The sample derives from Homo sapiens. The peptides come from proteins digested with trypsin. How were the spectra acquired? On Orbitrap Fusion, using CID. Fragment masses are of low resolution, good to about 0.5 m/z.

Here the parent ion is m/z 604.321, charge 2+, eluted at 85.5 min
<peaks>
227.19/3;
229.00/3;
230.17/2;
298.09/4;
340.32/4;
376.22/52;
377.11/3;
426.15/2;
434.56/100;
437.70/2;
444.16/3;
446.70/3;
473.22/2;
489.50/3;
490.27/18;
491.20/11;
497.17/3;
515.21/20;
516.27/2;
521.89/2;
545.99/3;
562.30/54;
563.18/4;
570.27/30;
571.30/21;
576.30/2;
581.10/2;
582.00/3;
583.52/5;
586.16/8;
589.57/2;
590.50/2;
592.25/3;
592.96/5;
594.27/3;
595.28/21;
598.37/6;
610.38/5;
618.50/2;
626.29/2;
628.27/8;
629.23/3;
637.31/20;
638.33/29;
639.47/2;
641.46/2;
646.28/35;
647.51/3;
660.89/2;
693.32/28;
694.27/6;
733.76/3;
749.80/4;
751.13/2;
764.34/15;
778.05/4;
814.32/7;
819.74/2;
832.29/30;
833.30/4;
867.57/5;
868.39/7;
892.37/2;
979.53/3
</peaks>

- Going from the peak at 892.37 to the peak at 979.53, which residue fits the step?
  The interval measures 87.16 and matches serine (S), residue mass 87.03.

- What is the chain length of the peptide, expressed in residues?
  8 residues long.

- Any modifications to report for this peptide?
  Yes, it is modified: a TMT 6/10/11-plex tag on K8.

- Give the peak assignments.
  229.00 = b2, 298.09 = b3-H2O, 376.22 = y1, 377.11 = y1 iso1, 426.15 = b4-H2O, 444.16 = b4, 446.70 = y5(2+), 490.27 = y6(2+), 497.17 = b5-H2O, 515.21 = b5, 516.27 = b5 iso1, 562.30 = y2, 563.18 = y2 iso1, 595.28 = parent-H2O(2+), 628.27 = b6-H2O, 646.28 = b6, 693.32 = y3, 694.27 = y3 iso1, 764.34 = y4, 814.32 = b7-H2O, 832.29 = b7, 833.30 = b7 iso1, 892.37 = y5, 979.53 = y6

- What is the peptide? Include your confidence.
  DLSQAMWK(+229.16)
Match probability: 99%

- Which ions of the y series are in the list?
  y1, y2, y3, y4, y5 and y6.

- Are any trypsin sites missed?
  Count: 0.